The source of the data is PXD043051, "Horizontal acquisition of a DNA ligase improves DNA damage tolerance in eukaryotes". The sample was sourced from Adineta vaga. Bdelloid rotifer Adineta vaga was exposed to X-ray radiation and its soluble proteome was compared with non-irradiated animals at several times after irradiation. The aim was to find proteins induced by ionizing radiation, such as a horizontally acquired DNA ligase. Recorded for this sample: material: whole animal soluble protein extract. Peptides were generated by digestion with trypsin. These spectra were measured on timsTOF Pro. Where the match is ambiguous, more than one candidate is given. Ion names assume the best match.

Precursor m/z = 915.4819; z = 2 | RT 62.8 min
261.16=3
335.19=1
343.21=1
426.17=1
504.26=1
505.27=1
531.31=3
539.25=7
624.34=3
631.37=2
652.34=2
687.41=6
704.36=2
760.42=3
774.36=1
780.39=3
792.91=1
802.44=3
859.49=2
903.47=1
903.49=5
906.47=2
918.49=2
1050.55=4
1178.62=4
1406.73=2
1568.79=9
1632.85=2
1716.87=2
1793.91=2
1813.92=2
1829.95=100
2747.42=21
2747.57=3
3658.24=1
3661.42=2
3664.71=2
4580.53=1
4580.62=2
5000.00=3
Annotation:
y3 +STK	335.19
y5 +PV	531.31
y6 +R	687.41
y7 +D	802.44
y8 +T	903.49
y9 +F	1050.55
y10 +Q	1178.62
y12 +DL	1406.73
y14 +FY	1716.87
b2 +LF	261.16
b4 +YD	539.25
b5 +L	652.34
b6 +Q	780.39
a5	624.34
p-H2O++	906.47
p	1829.95
int(FYD)	426.17
Interpretation: LFYDLQFTDRPVSTK
Posterior probability: 99%
Theoretical neutral mass: 1828.9359 Da
Bond coverage: 11 of 14
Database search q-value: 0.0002
Residues the ladder does not order: P11-V12, S13-K15